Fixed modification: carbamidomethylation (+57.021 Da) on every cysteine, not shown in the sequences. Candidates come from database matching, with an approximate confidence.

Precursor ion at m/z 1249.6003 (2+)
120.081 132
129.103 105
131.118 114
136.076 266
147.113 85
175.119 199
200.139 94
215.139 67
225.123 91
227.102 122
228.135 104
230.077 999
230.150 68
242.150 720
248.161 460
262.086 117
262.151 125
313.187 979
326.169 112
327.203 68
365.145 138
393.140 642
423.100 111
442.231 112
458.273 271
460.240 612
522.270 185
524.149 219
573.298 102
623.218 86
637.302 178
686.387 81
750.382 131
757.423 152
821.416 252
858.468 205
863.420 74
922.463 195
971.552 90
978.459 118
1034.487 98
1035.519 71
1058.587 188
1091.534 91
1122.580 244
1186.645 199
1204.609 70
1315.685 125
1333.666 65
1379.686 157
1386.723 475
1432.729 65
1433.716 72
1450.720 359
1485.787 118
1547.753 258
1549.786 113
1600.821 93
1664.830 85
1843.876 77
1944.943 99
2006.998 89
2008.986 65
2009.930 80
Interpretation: LQAITCM[+15.9949]DVAEQSLTALDM[+15.9949]LSR
ID confidence: 99%
PTMs: oxidation on M7 and oxidation on M19
Chemical formula: C102H176N28O38S3
Calculated monoisotopic mass: 2497.1862 Da
Error: -0.1 ppm
Explained peaks: 175.119 y1, 225.123 b2-NH3, 242.150 b2, 262.151 y2, 313.187 b3, 423.100 internal CM[+15.9949]D, 458.273 y4-CH4SO, 522.270 y4, 524.149 internal TCM[+15.9949]D, 573.298 y5-CH4SO, 637.302 y5, 686.387 y6-CH4SO, 750.382 y6, 757.423 y7-CH4SO, 821.416 y7, 858.468 y8-CH4SO, 922.463 y8, 971.552 y9-CH4SO, 1058.587 y10-CH4SO, 1122.580 y10, 1186.645 y11-CH4SO, 1315.685 y12-CH4SO, 1379.686 y12, 1386.723 y13-CH4SO, 1450.720 y13, 1485.787 y14-CH4SO, 1549.786 y14, 1600.821 y15-CH4SO, 1664.830 y15, 1843.876 b17-H2O

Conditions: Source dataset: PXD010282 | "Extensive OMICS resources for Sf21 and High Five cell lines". The study's record names Spodoptera frugiperda and Trichoplusia ni. Conditions of this sample: strain: Sf21; material: cells; extract: tryptic peptides, high pH reversed-phase prefractionated; method: MaxQuant Andromeda peak list, HCD FTMS. Proteins were digested with trypsin. Multiply charged fragments may be listed at their singly charged m/z, since the data were charge-deconvoluted.